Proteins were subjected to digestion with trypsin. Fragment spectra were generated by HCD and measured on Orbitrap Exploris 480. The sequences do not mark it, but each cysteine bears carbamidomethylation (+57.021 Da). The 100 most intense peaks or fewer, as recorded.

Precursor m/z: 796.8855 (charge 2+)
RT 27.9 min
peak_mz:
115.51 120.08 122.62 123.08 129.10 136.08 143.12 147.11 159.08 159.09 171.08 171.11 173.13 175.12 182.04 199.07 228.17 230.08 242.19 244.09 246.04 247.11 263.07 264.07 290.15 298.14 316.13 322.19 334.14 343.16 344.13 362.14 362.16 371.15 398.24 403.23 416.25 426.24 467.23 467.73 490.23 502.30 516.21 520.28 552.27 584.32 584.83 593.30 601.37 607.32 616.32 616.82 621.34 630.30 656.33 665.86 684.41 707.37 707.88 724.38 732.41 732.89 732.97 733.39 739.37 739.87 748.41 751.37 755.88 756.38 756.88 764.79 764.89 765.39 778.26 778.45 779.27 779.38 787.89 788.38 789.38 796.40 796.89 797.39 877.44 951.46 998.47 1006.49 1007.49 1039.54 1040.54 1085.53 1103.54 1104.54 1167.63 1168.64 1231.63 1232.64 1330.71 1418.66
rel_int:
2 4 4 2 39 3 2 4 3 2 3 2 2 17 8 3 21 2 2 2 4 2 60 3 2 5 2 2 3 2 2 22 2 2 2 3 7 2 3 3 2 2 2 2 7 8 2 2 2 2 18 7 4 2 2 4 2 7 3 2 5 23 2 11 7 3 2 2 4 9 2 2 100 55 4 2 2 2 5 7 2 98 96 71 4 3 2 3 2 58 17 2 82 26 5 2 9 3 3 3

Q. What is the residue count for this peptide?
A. Its length is 13 residues.

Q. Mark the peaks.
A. 175.12 is y1 +R; 290.15 is y2 +D; 403.23 is y3 +L; 502.30 is y4 +V; 601.37 is y5 +V; 748.41 is y6 +M[Oxidation]; 877.44 is y7 +E; 1006.49 is y8 +E; 1103.54 is y9 +P; 552.27 is y9++; 1231.63 is y10 +K; 616.32 is y10++; 1330.71 is y11 +V; 665.86 is y11++; 739.37 is y12++ +M[Oxidation]; 263.07 is b2 +DM[Oxidation]; 362.14 is b3 +V; 490.23 is b4 +K; 1418.66 is b12; 684.41 is y6-CH4SO; 1039.54 is y9-CH4SO; 1085.53 is y9-H2O; 520.28 is y9-CH4SO++; 1167.63 is y10-CH4SO; 584.32 is y10-CH4SO++; 607.32 is y10-H2O++; 707.37 is y12-CH4SO++; 199.07 is b2-CH4SO; 298.14 is b3-CH4SO; 344.13 is b3-H2O; 426.24 is b4-CH4SO; 334.14 is a3; 764.89 is precursor-CH4SO++; 787.89 is precursor-H2O++; 788.38 is precursor-NH3++; 796.89 is precursor++; 264.07 is b2 13C; 584.83 is y10-CH4SO++ 13C; 616.82 is y10++ 13C; 707.88 is y12-CH4SO++ 13C; 739.87 is y12++ 13C; 765.39 is precursor-CH4SO++ 13C; 797.39 is precursor++ 13C; 1007.49 is y8 13C; 1040.54 is y9-CH4SO 13C; 1104.54 is y9 13C; 1168.64 is y10-CH4SO 13C; 1232.64 is y10 13C

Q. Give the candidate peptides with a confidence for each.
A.
1. DM[Oxidation]VKPEEM[Oxidation]VVLDR, 99%

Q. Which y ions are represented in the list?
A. y1, y2, y3, y4, y5, y6, y7, y8, y9, y10, y11 and y12.